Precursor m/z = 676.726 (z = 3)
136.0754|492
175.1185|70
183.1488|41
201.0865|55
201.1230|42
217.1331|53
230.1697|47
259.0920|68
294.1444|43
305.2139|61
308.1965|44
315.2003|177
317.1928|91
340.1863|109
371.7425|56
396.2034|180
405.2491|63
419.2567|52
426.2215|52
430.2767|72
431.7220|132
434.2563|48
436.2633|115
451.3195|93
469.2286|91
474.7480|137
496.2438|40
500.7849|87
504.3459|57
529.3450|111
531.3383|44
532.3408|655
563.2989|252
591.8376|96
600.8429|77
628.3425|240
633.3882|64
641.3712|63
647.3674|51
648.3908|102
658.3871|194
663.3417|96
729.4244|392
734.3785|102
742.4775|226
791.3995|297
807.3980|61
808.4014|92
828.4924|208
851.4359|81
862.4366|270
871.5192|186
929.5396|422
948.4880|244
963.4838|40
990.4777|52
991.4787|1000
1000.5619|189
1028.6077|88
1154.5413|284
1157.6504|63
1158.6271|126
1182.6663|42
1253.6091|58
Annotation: y1 (175.1185), intact tag (305.2139), y3 (317.1928), int. PLE (340.1863), b2 (419.2567), y4 (430.2767), int. PLEE (469.2286), a3 (504.3459), y5 (529.3450), b3 (532.3408), y6 (658.3871), y7 (729.4244), b5 (742.4775), y8 (828.4924), b6 (871.5192), y9 (929.5396), b7 (1000.5619), y10 (1028.6077), y11 (1157.6504), b9-H2O (1182.6663)
Assignment: (tmtpro)-GGLPLEEVTVAEVLAAR [almost certain]
Chemical formula: C84[13C]7H155N21[15N]2O28; Theoretical neutral mass: 2027.1587 Da; Explained intensity: 37%; Backbone bonds with an ion: 13 of 16; Protein match: Arylsulfatase A (ARSA, P15289); Species: Homo sapiens

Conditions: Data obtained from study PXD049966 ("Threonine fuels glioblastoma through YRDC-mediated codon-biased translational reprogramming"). The biological material was derived from Homo sapiens. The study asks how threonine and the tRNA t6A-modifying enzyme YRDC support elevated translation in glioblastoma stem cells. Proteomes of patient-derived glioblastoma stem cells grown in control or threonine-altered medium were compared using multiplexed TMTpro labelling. Sample conditions: strain: GSC456; material: glioblastoma stem cells; health: glioblastoma; fraction: 04. The enzyme used for digestion was trypsin. Acquisition: HCD on Orbitrap Fusion Lumos.